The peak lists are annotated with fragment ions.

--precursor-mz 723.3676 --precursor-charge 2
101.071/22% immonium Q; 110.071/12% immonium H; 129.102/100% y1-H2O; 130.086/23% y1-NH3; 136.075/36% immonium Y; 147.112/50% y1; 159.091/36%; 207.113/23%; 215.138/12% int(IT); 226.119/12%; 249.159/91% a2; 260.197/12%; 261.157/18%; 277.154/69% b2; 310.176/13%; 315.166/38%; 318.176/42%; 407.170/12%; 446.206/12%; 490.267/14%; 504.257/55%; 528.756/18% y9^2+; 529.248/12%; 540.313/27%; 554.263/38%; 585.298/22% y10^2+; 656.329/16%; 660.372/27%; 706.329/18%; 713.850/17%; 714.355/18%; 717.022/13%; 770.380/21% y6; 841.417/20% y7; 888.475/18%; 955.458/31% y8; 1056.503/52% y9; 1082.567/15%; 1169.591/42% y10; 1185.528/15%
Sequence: YIITNATQQEHK
Assignment confidence: high
Modifications: none
Chemical formula: C63H100N18O21
Calculated monoisotopic mass: 1444.7310 Da
Mass error: -7.2 ppm
Bonds covered: 6 of 11
Protein's organism: Nasonia vitripennis
Observed mass: 1444.721 Da

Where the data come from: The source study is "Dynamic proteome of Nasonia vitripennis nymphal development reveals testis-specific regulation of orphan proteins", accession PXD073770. Derived from Nasonia vitripennis. Digestion of the proteins employed trypsin. The instrument was Q Exactive HF.